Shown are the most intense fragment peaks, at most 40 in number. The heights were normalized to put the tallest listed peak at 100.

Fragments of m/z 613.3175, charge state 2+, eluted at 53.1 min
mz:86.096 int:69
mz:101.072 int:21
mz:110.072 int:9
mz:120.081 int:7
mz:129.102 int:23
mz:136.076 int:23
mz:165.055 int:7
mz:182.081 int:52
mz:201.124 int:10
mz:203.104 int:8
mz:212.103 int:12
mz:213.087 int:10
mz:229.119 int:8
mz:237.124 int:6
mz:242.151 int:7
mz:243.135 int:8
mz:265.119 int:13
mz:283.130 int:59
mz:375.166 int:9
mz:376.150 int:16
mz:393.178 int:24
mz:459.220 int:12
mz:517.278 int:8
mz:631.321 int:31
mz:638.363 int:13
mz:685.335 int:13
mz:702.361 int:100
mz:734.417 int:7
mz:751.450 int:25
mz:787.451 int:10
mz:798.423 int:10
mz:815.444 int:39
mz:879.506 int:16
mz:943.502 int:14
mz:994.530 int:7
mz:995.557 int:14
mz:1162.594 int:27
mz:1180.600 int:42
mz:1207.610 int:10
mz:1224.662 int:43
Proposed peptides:
1. KM(ox)AGLNAIQTY (99%)
PTMs: oxidation on M2; Calculated mass: 1224.6173 Da; Mass error: +2.6 ppm; Matched intensity: 65%; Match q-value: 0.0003; Protein: Beta-galactosidase (GLB1, P16278); Taxon: Homo sapiens
Annotation:
702.361: b7+
86.096: imm L/I
283.130: y2+
182.081: y1+
815.444: b8+
631.321: b6+
751.450: b8-CH4SO+
393.178: y3-H2O+
136.076: imm Y
101.072: imm Q
879.506: b9-CH4SO+
943.502: b9+
685.335: b7-NH3+
265.119: y2-H2O+
638.363: b7-CH4SO+
787.451: a8+
798.423: b8-NH3+
517.278: b5+
242.151: internal-IQ

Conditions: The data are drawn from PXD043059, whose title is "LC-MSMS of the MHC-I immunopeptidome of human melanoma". The sample derives from Homo sapiens. Sample details: extract: MHC class I immunoprecipitated peptides. Digestion enzyme: none used. Spectrometer: orbitrap.